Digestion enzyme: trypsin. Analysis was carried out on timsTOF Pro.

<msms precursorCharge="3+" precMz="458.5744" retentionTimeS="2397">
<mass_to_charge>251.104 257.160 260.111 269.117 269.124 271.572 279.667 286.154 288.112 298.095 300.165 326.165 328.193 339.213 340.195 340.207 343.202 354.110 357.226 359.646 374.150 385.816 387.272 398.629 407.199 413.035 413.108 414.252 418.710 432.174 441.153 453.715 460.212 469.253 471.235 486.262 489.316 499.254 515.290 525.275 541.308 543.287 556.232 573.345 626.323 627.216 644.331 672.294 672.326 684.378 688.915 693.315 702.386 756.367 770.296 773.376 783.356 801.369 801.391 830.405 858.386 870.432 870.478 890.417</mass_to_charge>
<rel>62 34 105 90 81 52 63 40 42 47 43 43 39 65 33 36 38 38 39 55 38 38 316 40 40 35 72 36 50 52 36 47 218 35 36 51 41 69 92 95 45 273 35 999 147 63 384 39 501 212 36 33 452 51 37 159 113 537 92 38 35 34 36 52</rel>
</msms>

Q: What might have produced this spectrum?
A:
* ERVTGEEWLVR (99%)

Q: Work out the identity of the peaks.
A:
573.345 → y(4)
801.369 → b(7)
672.326 → b(6)
702.386 → y(5)
644.331 → a(6)
387.272 → y(3)
543.287 → b(5)
684.378 → y(5)-H2O
773.376 → a(7)
783.356 → b(7)-H2O
525.275 → b(5)-H2O
515.290 → a(5)
269.124 → b(2)-NH3
486.262 → b(4)
286.154 → b(2)
357.226 → a(3)
870.432 → y(7)-H2O
257.160 → y(2)-NH3